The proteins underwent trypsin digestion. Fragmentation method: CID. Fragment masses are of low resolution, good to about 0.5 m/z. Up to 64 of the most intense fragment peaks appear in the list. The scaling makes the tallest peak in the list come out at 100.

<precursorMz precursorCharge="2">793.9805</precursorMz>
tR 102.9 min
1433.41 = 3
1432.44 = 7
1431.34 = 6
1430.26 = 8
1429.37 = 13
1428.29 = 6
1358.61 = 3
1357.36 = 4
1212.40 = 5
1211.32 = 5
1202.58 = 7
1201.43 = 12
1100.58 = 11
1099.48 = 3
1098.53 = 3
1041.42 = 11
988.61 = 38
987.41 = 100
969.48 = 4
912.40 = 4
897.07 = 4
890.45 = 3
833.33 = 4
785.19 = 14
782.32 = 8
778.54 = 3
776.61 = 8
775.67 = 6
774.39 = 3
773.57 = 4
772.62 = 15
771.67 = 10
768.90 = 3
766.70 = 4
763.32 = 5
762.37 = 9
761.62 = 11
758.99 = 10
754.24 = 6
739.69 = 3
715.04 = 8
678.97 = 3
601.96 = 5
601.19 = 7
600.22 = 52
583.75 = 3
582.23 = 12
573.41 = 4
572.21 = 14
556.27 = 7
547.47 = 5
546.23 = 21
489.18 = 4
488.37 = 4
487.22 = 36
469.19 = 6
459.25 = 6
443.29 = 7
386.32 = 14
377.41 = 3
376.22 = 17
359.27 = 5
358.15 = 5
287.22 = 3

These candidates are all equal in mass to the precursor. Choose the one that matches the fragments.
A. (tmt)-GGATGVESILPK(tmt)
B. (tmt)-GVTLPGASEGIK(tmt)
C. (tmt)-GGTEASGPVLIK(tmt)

The answer is B, (tmt)-GVTLPGASEGIK(tmt). Series b and y, matched ions: 4 for A, 18 for B and 7 for C.

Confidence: firm
Peak identities: 987.41 [y8], 600.22 [b4], 988.61 [y8 iso1], 487.22 [b3], 546.23 [y3], 376.22 [y1], 785.19 [precursor-H2O^2], 386.32 [b2], 572.21 [a4], 582.23 [b4-H2O], 1201.43 [y10], 1041.42 [b9], 1100.58 [y9], 762.37 [y5], 1202.58 [y10 iso1], 601.19 [b4 iso1], 469.19 [b3-H2O], 754.24 [b6], 459.25 [a3], 763.32 [y5 iso1], 969.48 [y8-H2O], 489.18 [y2], 833.33 [y6], 912.40 [b8], 488.37 [b3 iso1], 890.45 [y7], 1098.53 [b10], 377.41 [y1 iso1], 287.22 [b1]